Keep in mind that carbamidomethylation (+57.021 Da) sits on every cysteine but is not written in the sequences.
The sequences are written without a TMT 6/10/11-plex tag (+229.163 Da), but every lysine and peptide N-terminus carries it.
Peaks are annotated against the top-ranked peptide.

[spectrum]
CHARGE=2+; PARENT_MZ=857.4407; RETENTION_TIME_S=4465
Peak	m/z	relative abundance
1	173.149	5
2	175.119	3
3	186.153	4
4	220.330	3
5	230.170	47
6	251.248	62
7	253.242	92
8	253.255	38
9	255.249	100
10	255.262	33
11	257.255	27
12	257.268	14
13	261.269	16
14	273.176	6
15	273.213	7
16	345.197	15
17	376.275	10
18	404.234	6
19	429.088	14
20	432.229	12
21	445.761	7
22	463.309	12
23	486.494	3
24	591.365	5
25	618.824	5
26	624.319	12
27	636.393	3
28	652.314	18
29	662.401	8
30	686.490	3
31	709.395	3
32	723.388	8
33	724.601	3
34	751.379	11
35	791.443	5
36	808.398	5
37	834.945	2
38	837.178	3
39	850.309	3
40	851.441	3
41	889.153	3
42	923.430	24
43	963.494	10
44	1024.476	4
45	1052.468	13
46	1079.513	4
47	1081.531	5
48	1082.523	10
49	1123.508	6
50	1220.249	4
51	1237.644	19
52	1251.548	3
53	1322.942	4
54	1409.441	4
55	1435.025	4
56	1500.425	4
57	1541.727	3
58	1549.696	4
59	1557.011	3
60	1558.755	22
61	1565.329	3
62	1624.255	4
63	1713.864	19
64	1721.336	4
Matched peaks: none made
First choice: unidentified
Observed mass: 1712.867 Da

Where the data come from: The sample is from Cyprinodon variegatus. Sample conditions: run type: fraction series; material: liver; sex: male; TMT mix: 5 ethinyl estradiol 100 ng/L pools and 5 solvent control (DMSO) pools; time: 7 days exposure. The peptides come from proteins digested with trypsin. Acquisition instrument: LTQ Orbitrap Elite.